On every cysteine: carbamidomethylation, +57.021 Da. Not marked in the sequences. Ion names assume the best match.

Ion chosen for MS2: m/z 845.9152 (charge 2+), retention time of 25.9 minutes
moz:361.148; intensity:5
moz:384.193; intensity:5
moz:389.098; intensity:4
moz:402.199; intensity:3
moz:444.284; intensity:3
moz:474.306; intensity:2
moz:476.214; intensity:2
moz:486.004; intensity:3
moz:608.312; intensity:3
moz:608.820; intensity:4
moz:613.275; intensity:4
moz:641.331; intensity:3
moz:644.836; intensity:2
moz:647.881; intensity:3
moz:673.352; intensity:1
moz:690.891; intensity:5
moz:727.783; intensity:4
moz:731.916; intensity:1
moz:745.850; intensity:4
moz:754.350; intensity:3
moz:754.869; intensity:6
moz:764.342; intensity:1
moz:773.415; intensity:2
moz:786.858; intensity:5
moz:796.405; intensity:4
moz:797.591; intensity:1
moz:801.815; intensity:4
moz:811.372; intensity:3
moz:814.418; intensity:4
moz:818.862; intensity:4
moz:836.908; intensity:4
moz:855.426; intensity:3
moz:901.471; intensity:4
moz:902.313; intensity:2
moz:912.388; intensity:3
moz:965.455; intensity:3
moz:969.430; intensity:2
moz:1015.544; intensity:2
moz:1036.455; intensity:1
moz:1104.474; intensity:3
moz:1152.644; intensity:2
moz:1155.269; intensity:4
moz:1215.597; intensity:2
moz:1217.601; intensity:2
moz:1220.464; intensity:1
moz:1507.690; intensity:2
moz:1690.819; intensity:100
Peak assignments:
m/z 474.31: y4
m/z 965.46: y8
m/z 1215.60: y10 +HL
m/z 608.31: y10^2+
m/z 476.21: b5
m/z 613.28: b6 +H
m/z 673.35: y6-NH3
m/z 773.42: y7-CH4SO
m/z 901.47: y8-CH4SO
m/z 836.91: parent-H2O^2+
m/z 1690.82: parent
Proposed sequence: SPGYAHLQM[Oxidation]TDVISR
P(correct): 90%
Theoretical neutral mass: 1689.8145 Da; Matched intensity: 53%; Backbone bonds with an ion: 4 of 14; Residues the ladder does not order: S1-A5, Q8-D11, V12-R15

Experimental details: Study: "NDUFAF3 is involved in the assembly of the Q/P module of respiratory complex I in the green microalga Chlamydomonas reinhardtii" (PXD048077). The sample originates from Chlamydomonas reinhardtii. Sample details: material: purified mitochondria; extract: immunoprecipitation eluate. Digested with trypsin. Measurements were performed with Q Exactive as the instrument.